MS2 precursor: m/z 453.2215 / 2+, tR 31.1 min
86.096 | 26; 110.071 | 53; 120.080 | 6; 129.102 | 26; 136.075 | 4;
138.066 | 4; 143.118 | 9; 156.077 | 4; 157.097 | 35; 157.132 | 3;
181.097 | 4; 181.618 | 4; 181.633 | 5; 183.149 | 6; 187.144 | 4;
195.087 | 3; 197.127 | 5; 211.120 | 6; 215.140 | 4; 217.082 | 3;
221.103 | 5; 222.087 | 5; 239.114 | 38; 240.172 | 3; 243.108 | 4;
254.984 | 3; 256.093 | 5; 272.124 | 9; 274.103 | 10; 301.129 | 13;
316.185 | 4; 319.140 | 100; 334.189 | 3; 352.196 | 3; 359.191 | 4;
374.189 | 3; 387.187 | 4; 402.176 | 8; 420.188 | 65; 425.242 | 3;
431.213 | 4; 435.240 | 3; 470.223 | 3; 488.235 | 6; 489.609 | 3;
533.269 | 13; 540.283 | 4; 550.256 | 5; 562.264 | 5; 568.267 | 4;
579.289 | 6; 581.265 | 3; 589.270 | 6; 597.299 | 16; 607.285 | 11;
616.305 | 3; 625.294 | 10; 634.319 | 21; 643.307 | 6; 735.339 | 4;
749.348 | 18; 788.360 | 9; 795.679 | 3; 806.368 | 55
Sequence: VGDTITHY
Estimated probability: 0.99
Molecular formula: C40H60N10O14 | Calculated mass: 904.4290 Da | Matched intensity: 76% | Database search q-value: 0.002 | From protein: Translation factor GUF1 homolog, chloroplastic (At5g08650, Q9FNM5) | Protein's organism: Arabidopsis thaliana | Specificity: one end was not made by the enzyme | Order not shown by the fragments: H7-Y8
Peak annotations:
ion	m/z
y2	319.140
y3	420.188
y7	806.368
immonium H	110.071
TH internal	239.114
b2	157.097
a2	129.102
immonium L/I	86.096
y5	634.319
y6	749.348
y4	533.269
y2-H2O	301.129
GDT internal	274.103
y7-H2O	788.360
b3	272.124
y3-H2O	402.176
TH-CO internal	211.120
GDT-H2O internal	256.093
TH-H2O internal	221.103
TI-H2O internal	197.127
immonium Y	136.075
GDTI internal	387.187
TI-CO internal	187.144
TIT internal	316.185
TI internal	215.140
DTIT internal	431.213
y5-H2O	616.305
ITH-H2O internal	334.189
ITH internal	352.196
DT internal	217.082

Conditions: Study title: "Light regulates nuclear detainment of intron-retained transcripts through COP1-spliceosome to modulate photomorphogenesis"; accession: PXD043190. Biological source: Arabidopsis thaliana. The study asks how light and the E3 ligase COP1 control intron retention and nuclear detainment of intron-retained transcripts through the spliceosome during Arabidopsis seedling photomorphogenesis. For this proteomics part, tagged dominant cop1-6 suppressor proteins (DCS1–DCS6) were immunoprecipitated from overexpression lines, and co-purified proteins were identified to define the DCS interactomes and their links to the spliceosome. Conditions of this sample: genotype: DCS1 overexpression (YFP tag); treatment: immunoprecipitation bait DCS1 (YFP tag). Digestion enzyme: trypsin. Fragmentation: HCD; instrument: Orbitrap Fusion.